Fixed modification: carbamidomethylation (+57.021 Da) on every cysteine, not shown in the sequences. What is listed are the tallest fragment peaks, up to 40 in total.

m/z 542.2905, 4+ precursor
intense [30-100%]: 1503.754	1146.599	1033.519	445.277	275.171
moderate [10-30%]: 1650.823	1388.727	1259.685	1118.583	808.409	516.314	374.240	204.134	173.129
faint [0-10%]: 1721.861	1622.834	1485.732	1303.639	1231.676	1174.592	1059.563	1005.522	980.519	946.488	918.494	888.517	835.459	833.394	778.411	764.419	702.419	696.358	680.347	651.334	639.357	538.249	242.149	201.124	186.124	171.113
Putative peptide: TVEGHRQPQLIEDFAAVAGK [99%]
Calculated monoisotopic mass: 2165.1229 Da
Species: Sordaria macrospora
Observed mass: 2165.133 Da
Order not shown by the fragments: T1-V2, E3-R6, P8-Q9, G19-K20
Peak annotations:
y2+	204.134
y3+	275.171
y4+	374.240
y5+	445.277
y6+	516.314
y8+	778.411
b2+	201.124
b6+	680.347
b7+	808.409
b9+	1033.519
b10+	1146.599
b11+	1259.685
b12+	1388.727
b13+	1503.754
b14+	1650.823
b15+	1721.861
b17++	946.488
y2-H2O+	186.124
b13-H2O+	1485.732
a2+	173.129
a9+	1005.522
a14+	1622.834
internal AV	171.113
internal QL	242.149
internal PQLIED	696.358

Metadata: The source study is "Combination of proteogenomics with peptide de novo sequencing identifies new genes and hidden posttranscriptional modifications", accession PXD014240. Material from Sordaria macrospora was analysed. Sample details: strain: R19027 (wild type); genotype: wild type; genome: PRJNA391581; material: mycelium; time: 7 days; medium: BMM liquid medium; method: trypsin digestion, pH 8. Enzyme: trypsin.